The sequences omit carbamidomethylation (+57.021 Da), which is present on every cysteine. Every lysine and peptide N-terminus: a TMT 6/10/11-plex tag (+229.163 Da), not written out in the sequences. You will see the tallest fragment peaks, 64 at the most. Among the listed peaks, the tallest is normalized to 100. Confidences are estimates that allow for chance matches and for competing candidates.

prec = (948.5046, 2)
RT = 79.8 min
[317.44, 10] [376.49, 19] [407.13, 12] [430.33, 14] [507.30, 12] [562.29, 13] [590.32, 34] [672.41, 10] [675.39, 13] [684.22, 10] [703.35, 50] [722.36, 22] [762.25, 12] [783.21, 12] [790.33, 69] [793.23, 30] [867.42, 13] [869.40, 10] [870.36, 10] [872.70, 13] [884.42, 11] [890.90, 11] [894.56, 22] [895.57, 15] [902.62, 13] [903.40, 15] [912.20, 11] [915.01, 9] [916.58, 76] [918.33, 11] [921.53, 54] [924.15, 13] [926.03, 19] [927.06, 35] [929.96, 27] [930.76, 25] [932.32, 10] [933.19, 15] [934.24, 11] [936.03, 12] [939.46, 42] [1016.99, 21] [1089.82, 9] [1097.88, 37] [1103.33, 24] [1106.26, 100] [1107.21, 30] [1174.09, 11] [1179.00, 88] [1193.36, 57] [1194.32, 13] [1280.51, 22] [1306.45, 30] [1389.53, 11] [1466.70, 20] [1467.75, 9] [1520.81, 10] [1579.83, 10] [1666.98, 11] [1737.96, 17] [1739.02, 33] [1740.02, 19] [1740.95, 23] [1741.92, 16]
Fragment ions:
y2: 507.30
y4: 722.36
y5: 793.23
y8: 1106.26
y9: 1193.36
y10: 1306.45
y11: 1466.70
y12: 1579.83
b2: 430.33
b3: 590.32
b4: 703.35
b5: 790.33
b8: 1103.33
b11: 1389.53
b12: 1520.81
b6-H2O: 869.40
a3: 562.29
a4: 675.39
a5: 762.25
p-H2O++: 939.46
y8 M+1: 1107.21
y9 M+1: 1194.32
y11 M+1: 1467.75
Best hit: SLCLSPSEASQMK - secure
Monoisotopic mass: 1894.9898 Da; Mass error: +2.5 ppm; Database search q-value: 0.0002; Source protein: Anaphase-promoting complex subunit 1 (ANAPC1, Q9H1A4); Position in protein: 727-739; Taxon: Homo sapiens; Observed mass: 1894.995 Da

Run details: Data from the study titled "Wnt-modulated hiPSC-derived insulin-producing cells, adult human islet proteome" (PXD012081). The biological source of the sample is Homo sapiens. Conditions of this sample: run type: fraction series; material: hiPSC-derived pancreatic endocrine cells and adult pancreatic islets (mixed in TMT pool); extract: basic pH reversed-phase peptide fraction. Peptides were generated by digestion with trypsin. The mass spectrometer used was Orbitrap Fusion, with CID as the fragmentation method. Expect fragment mass errors of up to 0.5 m/z.